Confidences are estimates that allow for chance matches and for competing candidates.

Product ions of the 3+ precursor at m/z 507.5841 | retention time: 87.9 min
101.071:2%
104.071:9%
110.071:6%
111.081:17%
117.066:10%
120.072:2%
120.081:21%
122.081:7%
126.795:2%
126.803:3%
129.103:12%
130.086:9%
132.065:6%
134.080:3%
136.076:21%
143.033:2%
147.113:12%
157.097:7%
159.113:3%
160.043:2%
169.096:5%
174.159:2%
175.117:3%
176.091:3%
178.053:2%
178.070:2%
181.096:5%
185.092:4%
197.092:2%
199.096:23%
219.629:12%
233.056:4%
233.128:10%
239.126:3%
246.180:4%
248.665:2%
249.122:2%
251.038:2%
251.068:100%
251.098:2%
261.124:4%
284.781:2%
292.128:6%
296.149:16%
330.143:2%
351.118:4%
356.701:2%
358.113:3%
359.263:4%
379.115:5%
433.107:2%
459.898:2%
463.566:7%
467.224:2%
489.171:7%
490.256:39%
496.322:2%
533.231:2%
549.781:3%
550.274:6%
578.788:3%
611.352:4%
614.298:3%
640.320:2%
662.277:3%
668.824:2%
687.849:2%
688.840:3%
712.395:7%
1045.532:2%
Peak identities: immonium F (120.081); immonium Y (136.076); y1 (147.113); y1-18 (129.103); y1-17 (130.086); a2 (157.097); y6 (712.395); immonium H (110.071); b2 (185.092); y3 (359.263); y5 (611.352); y2 (246.180); y9-17^2 (578.788); b5 (662.277); y4 (496.322); y10^2 (668.824); y4^2 (248.665); y6^2 (356.701); y8 (1045.532); b3-18 (330.143); immonium Q (101.071); internal-TDHL (467.224)
First choice: SPYQE[Carbamidomethyl]FTDHLVK (tentative, 60%) / [Carbamidomethyl]-SPYQEFTDHLVK (doubtful, 15%) / other (doubtful, 25%)

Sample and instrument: Organism of origin: Homo sapiens. Digestion: trypsin. The instrument in this experiment was Q Exactive HF; ions were fragmented by HCD.